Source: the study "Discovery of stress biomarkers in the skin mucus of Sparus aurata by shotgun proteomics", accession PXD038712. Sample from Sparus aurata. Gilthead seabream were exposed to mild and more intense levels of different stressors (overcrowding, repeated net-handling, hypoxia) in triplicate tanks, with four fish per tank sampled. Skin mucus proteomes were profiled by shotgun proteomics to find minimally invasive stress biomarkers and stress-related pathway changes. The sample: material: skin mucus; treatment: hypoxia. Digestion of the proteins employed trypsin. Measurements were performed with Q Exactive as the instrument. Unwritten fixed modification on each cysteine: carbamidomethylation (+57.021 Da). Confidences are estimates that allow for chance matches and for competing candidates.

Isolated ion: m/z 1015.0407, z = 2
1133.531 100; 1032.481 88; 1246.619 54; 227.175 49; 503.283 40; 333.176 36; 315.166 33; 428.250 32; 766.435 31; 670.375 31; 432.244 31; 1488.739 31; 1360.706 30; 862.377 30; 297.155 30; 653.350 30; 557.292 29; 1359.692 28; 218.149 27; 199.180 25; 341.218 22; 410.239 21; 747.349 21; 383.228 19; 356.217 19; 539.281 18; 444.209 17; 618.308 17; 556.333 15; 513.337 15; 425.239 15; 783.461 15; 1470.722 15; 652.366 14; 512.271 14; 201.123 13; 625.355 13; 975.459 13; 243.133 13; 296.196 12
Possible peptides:
1. ILNSLELLTGLDEDAVDAK (confident)
Modified residues: none
Molecular formula: C88H149N21O33
Theoretical neutral mass: 2028.0627 Da
Explained intensity: 84%
Protein match: Periplakin (PPL, A0A671V0I1)
Species: Sparus aurata
Observed mass: 2028.067 Da
Fragment annotation:
mz,ion
199.180,a2
201.123,y2-NH3
218.149,y2
227.175,b2
243.133,int(LE)
315.166,y3-H2O
333.176,y3
341.218,b3
356.217,int(LEL)
410.239,b4-H2O
428.250,b4
432.244,y4
444.209,int(NSLE)
503.283,y5
618.308,y6
652.366,b6-H2O
653.350,b6-NH3
670.375,b6
747.349,y7
766.435,b7-NH3
783.461,b7
862.377,y8
975.459,y9
1032.481,y10
1133.531,y11
1246.619,y12
1359.692,y13
1360.706,y13 isotope
1470.722,y14-H2O
1488.739,y14